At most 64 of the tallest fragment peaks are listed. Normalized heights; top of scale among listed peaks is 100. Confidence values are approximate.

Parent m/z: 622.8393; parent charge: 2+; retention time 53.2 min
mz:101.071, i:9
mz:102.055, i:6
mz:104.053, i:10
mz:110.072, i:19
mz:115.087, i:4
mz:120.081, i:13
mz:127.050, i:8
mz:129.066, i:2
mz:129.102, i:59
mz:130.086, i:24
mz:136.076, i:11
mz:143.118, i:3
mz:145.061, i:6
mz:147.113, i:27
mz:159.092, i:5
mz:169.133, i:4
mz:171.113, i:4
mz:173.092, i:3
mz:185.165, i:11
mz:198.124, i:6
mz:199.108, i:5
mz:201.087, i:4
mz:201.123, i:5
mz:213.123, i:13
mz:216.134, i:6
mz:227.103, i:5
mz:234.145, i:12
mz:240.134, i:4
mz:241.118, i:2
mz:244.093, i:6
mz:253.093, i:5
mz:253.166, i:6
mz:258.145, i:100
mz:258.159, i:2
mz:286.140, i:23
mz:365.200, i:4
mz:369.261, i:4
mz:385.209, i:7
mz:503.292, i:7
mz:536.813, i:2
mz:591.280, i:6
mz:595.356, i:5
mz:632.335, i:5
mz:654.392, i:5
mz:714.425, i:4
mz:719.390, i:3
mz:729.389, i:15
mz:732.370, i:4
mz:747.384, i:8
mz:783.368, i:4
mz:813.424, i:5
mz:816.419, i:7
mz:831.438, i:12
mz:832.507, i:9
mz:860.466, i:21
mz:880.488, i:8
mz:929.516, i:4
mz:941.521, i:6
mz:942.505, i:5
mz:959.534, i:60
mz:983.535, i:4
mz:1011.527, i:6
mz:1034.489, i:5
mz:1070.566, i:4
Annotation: y1 = 147.113, y2 = 234.145, y5 = 591.280, y6 = 747.384, y7 = 860.466, y8 = 959.534, y9^2 = 536.813, b2 = 286.140, b3 = 385.209, b5 = 654.392, b7 = 880.488, b8 = 1011.527, y1-H2O = 129.102, y1-NH3 = 130.086, y2-H2O = 216.134, y8-H2O = 941.521, y8-NH3 = 942.505, a1 = 145.061, a2 = 258.145, a8 = 983.535, internal-PE-CO = 199.108, internal-PE = 227.103, internal-VLR = 369.261, imm(E) = 102.055, imm(M) = 104.053
Candidate: (+57.02)-DIVLRPEMSK [0.75]; D(+57.02)IVLRPEMSK [0.10]
The site of the modification is ambiguous.
Observed mass: 1243.664 Da

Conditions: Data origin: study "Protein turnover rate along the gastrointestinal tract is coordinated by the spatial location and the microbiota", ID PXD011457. The origin of the sample is Mus musculus. The study measures protein turnover and expression of intestinal epithelial cell proteins in mice by in vivo stable isotope labelling over time. Five intestinal segments are compared, and germ-free mice are compared with conventionally raised mice. Conditions of this sample: fraction: SAX fraction pH 11. Cleaved with trypsin. The experiment used HCD for fragmentation.